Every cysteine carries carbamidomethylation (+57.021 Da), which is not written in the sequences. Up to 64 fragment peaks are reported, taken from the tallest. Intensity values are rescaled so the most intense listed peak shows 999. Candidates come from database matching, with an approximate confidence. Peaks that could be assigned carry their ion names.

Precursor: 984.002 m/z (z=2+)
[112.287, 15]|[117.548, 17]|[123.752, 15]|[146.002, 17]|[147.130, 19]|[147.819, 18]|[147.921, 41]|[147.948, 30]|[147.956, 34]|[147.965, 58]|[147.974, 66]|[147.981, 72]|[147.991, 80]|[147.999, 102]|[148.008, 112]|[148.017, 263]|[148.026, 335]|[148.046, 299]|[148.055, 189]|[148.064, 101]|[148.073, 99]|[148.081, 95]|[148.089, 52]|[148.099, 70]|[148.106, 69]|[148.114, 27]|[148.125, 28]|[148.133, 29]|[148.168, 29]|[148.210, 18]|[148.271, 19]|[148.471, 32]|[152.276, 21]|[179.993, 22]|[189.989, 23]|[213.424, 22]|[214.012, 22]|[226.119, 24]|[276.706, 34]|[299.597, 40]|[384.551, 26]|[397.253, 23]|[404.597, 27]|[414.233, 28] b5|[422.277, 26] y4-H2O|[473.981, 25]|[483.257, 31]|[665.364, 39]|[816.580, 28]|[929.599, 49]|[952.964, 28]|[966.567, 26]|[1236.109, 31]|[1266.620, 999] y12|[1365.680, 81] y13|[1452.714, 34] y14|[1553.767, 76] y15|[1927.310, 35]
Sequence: GTGVVTSVPSDSPDDIAALR(+10.01)
Est. probability: 45%
Could also be: -
Measured neutral mass: 1965.989 Da

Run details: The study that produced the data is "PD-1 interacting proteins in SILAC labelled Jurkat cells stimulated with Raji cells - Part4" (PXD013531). This sample is of Homo sapiens origin. Conditions of this sample: strain: Jurkat T cells with heavy-labelled Raji B cells; material: PD-1-OST affinity-purified complexes from cell lysate; extract: Strep-Tactin affinity purification. Peptides were produced with trypsin as the protease. The instrument was Orbitrap Fusion Lumos. Fragment m/z values are singly charged equivalents where a charge could be assigned, and as recorded otherwise.